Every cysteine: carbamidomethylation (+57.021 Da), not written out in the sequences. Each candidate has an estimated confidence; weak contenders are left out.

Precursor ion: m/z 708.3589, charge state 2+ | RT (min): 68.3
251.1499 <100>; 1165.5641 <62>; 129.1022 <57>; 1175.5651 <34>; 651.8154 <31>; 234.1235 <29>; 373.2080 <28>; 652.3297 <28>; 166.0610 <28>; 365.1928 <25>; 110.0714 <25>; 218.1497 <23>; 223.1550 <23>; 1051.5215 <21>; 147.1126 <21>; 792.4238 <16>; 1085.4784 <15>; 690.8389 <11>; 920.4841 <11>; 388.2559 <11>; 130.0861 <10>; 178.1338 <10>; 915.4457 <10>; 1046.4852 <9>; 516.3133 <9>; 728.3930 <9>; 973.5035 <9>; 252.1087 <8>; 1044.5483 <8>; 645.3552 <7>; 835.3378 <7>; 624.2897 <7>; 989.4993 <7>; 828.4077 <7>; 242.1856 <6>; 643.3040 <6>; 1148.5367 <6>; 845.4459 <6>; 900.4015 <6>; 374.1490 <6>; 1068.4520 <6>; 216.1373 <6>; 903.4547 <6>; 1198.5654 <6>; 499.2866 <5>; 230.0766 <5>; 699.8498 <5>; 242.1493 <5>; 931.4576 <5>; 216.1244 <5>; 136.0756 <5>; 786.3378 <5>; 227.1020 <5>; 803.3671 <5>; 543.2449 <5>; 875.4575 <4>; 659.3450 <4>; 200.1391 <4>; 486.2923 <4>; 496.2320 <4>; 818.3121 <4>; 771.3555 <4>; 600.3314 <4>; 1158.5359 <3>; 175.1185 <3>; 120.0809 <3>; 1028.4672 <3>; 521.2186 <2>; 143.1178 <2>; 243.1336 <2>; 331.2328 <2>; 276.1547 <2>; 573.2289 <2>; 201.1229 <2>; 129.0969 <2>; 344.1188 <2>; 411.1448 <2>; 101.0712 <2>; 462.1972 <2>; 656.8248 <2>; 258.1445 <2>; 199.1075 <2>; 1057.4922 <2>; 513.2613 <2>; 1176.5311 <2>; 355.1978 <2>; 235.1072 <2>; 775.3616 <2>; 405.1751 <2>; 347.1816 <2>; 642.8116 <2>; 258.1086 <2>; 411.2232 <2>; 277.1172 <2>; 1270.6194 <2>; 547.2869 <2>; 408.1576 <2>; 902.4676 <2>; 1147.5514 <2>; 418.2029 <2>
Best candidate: LHNMQFEQGIAK
Assignment confidence: 99%
PTMs: none | Molecular formula: C62H98N18O18S | Error: +0.4 ppm | Matched intensity: 63% | Backbone bonds with an ion: 11 of 11
Ions assigned: 101.0712 imm Q | 110.0714 imm H | 120.0809 imm F | 129.1022 y1-H2O | 130.0861 y1-NH3 | 147.1126 y1 | 200.1391 y2-H2O | 201.1229 y2-NH3 | 218.1497 y2 | 223.1550 a2 | 242.1493 GIA internal | 251.1499 b2 | 252.1087 HN internal | 258.1086 EQ internal | 277.1172 FE internal | 331.2328 y3 | 347.1816 b3-H2O | 365.1928 b3 | 374.1490 NMQ internal | 388.2559 y4 | 405.1751 QFE internal | 462.1972 FEQG internal | 496.2320 b4 | 499.2866 y5-NH3 | 516.3133 y5 | 521.2186 NMQF internal | 543.2449 b9++ | 624.2897 b5 | 642.8116 y11-H2O++ | 643.3040 y11-NH3++ | 645.3552 y6 | 651.8154 y11++ | 699.8498 parent-NH3++ | 771.3555 b6 | 792.4238 y7 | 900.4015 b7 | 902.4676 y8-H2O | 903.4547 y8-NH3 | 920.4841 y8 | 1028.4672 b8 | 1051.5215 y9 | 1057.4922 a9 | 1068.4520 b9-NH3 | 1085.4784 b9 | 1147.5514 y10-H2O | 1148.5367 y10-NH3 | 1165.5641 y10 | 1198.5654 b10

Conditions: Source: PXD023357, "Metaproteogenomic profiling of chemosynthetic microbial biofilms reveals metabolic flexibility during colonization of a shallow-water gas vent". Sample conditions: organism: microbial mat metagenome (Epsilon- and Gammaproteobacteria); material: filamentous microbial biofilm; setting: shallow-water marine gas vent, about 3 m depth; extract: total protein, Laemmli buffer and urea, in-gel trypsin digest; method: label-free nanoLC-MS/MS, C18, Q Exactive HF, data-dependent acquisition. Cleaved with trypsin.